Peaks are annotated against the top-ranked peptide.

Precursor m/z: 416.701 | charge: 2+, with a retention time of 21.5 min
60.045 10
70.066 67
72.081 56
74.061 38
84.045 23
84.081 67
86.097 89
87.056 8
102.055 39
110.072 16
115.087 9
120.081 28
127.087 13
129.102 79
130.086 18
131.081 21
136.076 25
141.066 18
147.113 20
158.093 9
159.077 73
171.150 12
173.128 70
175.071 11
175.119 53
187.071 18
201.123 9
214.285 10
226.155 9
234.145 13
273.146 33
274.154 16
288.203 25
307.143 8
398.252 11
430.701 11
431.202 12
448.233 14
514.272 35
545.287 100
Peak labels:
70.066	Imm-P
74.061	a(1)
84.045	Imm-E-H2O
86.097	Imm-L/I
102.055	Imm-E
131.081	a(2)
141.066	b(2)-H2O
158.093	y(1)-NH3
159.077	b(2)
175.119	y(1)
187.071	int(GE)
273.146	y(4)++
288.203	y(2)
448.233	y(3)
545.287	y(4)
First choice: TGEPC[+57.0215]IR
Confidence: near certain, 99%
Elemental formula: C33H57N11O12S
Theoretical neutral mass: 831.3909 Da
Share of listed intensity explained: 52%
Bond coverage: 5 of 6
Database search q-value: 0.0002
Neutral mass: 831.387 Da
Residues whose order the peaks leave open: T1-G2

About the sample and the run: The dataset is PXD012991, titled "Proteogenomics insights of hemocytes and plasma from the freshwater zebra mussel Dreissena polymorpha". The sample is from Dreissena polymorpha. Enzyme used for proteolysis: trypsin. Instrument = Q Exactive.